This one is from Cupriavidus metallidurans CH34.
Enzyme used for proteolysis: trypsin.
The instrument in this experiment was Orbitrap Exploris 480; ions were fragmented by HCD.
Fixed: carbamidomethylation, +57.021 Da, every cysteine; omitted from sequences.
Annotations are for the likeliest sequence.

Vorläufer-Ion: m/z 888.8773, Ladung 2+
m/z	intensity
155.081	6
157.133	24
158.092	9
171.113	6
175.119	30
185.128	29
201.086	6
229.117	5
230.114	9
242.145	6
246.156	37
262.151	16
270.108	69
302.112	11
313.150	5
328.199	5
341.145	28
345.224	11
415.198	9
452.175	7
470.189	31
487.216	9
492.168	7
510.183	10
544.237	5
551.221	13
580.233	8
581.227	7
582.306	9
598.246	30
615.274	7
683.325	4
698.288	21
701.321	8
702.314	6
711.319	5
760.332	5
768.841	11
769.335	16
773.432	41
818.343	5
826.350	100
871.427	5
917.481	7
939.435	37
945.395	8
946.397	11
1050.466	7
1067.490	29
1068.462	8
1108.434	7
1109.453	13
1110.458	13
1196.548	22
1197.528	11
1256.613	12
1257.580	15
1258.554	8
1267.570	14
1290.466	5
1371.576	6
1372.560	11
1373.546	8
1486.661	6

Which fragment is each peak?
175.12 = y1 | 262.15 = y2 | 551.22 = y4 | 698.29 = y5 | 769.34 = y6 | 826.35 = y7 | 939.44 = y8 | 1067.49 = y9 | 1196.55 = y10 | 1267.57 = y11 | 768.84 = y14++ | 510.18 = b5 | 581.23 = b6 | 158.09 = y1-NH3 | 1050.47 = y9-NH3 | 711.32 = y13-H2O++ | 760.33 = y14-NH3++ | 492.17 = b5-H2O | 270.11 = int. PGD | 341.15 = int. PGDA | 470.19 = int. PGDAE | 598.25 = int. PGDAEQ

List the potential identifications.
- (-17.03)-QEPGDAEQIGAFCESR | near certain, 99%

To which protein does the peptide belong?
Glutathione peroxidase (gpo, Q1LJ69), residues 70 to 85.

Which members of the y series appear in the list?
y1, y2, y4, y5, y6, y7, y8, y9, y10, y11 and y14.

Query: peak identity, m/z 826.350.
The ion observed at m/z 826.350 is y7. It represents the last 7 residues (GAFCESR), charge 1+.

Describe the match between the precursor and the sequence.
Error in ppm: -1.1 (calculated m/z 888.8783).